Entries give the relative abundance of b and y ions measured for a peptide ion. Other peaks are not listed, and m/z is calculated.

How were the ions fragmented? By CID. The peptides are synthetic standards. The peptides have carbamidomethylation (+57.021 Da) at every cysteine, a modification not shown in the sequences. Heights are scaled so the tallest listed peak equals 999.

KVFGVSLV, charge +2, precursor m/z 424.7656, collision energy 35
228.171, 30 = b2; 231.170, 40 = y2; 318.202, 559 = y3; 366.226, 100 = b7^2; 375.239, 80 = b3;
417.271, 10 = y4; 474.292, 60 = y5; 531.329, 999 = b5; 618.361, 70 = b6; 621.361, 70 = y6;
731.445, 480 = b7

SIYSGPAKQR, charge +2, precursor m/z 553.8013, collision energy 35
175.119, 20 = y1; 201.123, 60 = b2; 300.185, 30 = y5^2; 303.178, 50 = y2; 328.696, 60 = y6^2;
364.187, 40 = b3; 372.212, 100 = y7^2; 431.272, 40 = y3; 451.219, 20 = b4; 453.743, 999 = y8^2;
502.310, 20 = y4; 508.240, 10 = b5; 510.285, 50 = y9^2; 599.362, 180 = y5; 656.384, 240 = y6;
743.416, 270 = y7; 906.479, 240 = y8; 932.484, 20 = b9

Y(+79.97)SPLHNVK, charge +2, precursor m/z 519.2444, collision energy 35
147.113, 20 = y1; 246.181, 30 = y2; 249.145, 10 = y4^2; 331.069, 150 = b2; 354.214, 819 = y6^2;
360.224, 140 = y3; 397.730, 130 = y7^2; 428.122, 50 = b3; 497.283, 360 = y4; 541.206, 50 = b4;
610.367, 100 = y5; 678.265, 140 = b5; 707.420, 999 = y6; 792.308, 70 = b6; 794.452, 20 = y7;
891.376, 320 = b7

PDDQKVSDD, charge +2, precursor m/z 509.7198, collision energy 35
213.087, 166 = b2; 249.072, 166 = y2; 328.114, 250 = b3; 336.104, 166 = y3; 435.172, 166 = y4;
443.201, 999 = b8^2; 456.173, 333 = b4; 563.267, 166 = y5; 584.267, 250 = b5; 683.336, 333 = b6;
691.326, 250 = y6; 770.368, 166 = b7; 806.353, 416 = y7; 921.380, 333 = y8

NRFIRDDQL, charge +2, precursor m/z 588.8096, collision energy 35
271.151, 20 = b2; 344.206, 40 = b5^2; 401.720, 290 = b6^2; 459.233, 999 = b7^2; 523.262, 50 = b8^2;
531.304, 40 = b4; 646.315, 20 = y5; 759.400, 10 = y6; 906.468, 50 = y7

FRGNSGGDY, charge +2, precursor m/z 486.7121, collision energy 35
182.081, 619 = y1; 297.108, 220 = y2; 304.177, 70 = b2; 310.151, 10 = b6^2; 338.662, 10 = b7^2;
354.130, 50 = y3; 396.175, 460 = b8^2; 411.151, 70 = y4; 475.241, 120 = b4; 498.183, 50 = y5;
562.273, 130 = b5; 612.226, 10 = y6; 619.295, 190 = b6; 669.247, 80 = y7; 676.316, 310 = b7;
791.343, 999 = b8

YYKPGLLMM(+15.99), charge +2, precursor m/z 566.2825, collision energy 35
166.053, 60 = y1; 297.094, 140 = y2; 327.134, 250 = b2; 410.178, 130 = y3; 418.239, 10 = b7^2;
455.229, 190 = b3; 483.760, 40 = b8^2; 484.751, 20 = y8^2; 523.262, 30 = y4; 552.282, 30 = b4;
609.303, 20 = b5; 677.336, 999 = y6; 722.387, 180 = b6; 805.431, 749 = y7; 835.471, 190 = b7;
966.512, 240 = b8; 968.494, 40 = y8

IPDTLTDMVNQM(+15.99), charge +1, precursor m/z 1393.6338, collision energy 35
408.155, 20 = y3; 427.219, 20 = b4; 507.223, 20 = y4; 540.303, 30 = b5; 638.264, 80 = y5;
641.350, 50 = b6; 753.291, 100 = y6; 756.377, 519 = b7; 854.338, 140 = y7; 887.418, 230 = b8;
967.422, 50 = y8; 986.486, 809 = b9; 1068.470, 70 = y9; 1100.529, 529 = b10; 1183.497, 60 = y10;
1228.588, 999 = b11; 1280.550, 120 = y11

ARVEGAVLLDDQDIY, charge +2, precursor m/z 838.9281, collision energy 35
295.165, 30 = y2; 327.214, 20 = b3; 342.195, 20 = b7^2; 398.737, 10 = b8^2; 410.192, 20 = y3;
455.279, 10 = b9^2; 456.257, 110 = b4; 512.793, 10 = b10^2; 513.278, 30 = b5; 538.251, 40 = y4;
570.306, 40 = b11^2; 584.315, 100 = b6; 634.336, 150 = b12^2; 653.278, 40 = y5; 683.383, 639 = b7;
691.849, 999 = b13^2; 748.391, 829 = b14^2; 768.305, 140 = y6; 796.468, 470 = b8; 803.410, 30 = y14^2;
881.389, 200 = y7; 909.552, 819 = b9; 994.473, 310 = y8; 1024.579, 230 = b10; 1093.541, 70 = y9;
1139.605, 100 = b11; 1164.578, 20 = y10; 1221.600, 40 = y11; 1267.664, 100 = b12; 1350.642, 10 = y12;
1382.691, 180 = b13; 1449.711, 10 = y13; 1495.775, 20 = b14